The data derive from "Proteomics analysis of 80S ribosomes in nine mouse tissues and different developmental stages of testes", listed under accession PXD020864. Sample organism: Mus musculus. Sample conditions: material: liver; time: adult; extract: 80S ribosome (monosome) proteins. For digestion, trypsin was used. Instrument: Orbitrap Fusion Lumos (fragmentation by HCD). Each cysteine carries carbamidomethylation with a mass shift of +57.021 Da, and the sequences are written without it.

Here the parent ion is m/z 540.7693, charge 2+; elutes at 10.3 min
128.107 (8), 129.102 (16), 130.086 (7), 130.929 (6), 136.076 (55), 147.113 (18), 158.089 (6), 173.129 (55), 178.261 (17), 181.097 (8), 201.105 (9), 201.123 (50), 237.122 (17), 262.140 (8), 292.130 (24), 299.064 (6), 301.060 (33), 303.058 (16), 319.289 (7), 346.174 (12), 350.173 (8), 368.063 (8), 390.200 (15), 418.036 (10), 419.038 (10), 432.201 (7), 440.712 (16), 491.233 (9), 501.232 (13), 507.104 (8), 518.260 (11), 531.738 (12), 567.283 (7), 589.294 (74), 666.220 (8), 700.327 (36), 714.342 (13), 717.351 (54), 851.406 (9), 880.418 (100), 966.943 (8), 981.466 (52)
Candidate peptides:
1. VTYQAQQDK, 99%
Elemental formula: C46H73N13O17
Precursor mass error: -0.6 ppm
Share of listed intensity explained: 74%
Protein's organism: Mus musculus
Residues the ladder does not order: none
Labelled peaks: y(1) 147.113, y(2) 262.140, y(3) 390.200, y(4) 518.260, y(5) 589.294, y(6) 717.351, y(7) 880.418, y(7)++ 440.712, y(8) 981.466, y(8)++ 491.233, b(2) 201.123, y(1)-H2O 129.102, y(1)-NH3 130.086, y(4)-NH3 501.232, y(6)-NH3 700.327, y(6)-H2O++ 350.173, y(7)-NH3++ 432.201, b(3)-H2O 346.174, a(2) 173.129, int YQ 292.130, Y immonium 136.076